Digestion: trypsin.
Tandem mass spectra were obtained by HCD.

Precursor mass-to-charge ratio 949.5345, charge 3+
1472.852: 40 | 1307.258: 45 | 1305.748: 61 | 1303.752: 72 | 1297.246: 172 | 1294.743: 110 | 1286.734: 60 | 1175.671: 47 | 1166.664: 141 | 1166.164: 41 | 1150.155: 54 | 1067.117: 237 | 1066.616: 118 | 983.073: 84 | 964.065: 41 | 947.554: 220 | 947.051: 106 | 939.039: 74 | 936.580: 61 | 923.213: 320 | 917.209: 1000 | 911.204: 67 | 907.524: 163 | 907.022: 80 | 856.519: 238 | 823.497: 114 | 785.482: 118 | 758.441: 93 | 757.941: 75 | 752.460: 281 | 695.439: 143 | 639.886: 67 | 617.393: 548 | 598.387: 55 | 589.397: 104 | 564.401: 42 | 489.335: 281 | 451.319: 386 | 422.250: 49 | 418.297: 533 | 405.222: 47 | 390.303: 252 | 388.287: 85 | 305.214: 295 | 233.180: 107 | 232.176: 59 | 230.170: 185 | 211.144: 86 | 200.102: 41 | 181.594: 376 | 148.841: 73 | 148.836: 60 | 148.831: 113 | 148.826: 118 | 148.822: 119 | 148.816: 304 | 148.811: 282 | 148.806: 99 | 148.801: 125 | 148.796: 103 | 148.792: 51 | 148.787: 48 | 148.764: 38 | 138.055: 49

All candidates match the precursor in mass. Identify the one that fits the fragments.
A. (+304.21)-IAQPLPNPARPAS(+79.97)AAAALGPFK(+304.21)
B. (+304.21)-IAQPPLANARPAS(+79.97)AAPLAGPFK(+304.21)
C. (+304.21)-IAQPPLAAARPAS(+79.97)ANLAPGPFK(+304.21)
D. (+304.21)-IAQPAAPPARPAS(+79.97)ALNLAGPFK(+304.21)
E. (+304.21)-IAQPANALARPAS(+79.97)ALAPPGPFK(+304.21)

Option D, (+304.21)-IAQPAAPPARPAS(+79.97)ALNLAGPFK(+304.21). b and y ions that find a matching peak: 8 for A, 9 for B, 7 for C, 11 for D and 9 for E.

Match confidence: secure
Fragment assignments: tag ion at 305.214 | a1 at 390.303 | b1 at 418.297 | int. PPAR at 422.250 | y1 at 451.319 | b2 at 489.335 | a3 at 589.397 | y2 at 598.387 | b3 at 617.393 | y3 at 695.439 | y4 at 752.460 | b13-H3PO4++ at 757.941 | b13-H3PO4++ M+1 at 758.441 | b5 at 785.482 | y5 at 823.497 | b6 at 856.519 | b16-H3PO4++ at 907.022 | b16-H3PO4++ M+1 at 907.524 | y6 at 936.580 | y16-H3PO4++ at 947.051 | y16-H3PO4++ M+1 at 947.554 | y19-H3PO4++ at 1066.616 | y19-H3PO4++ M+1 at 1067.117 | y21-H3PO4++ at 1166.164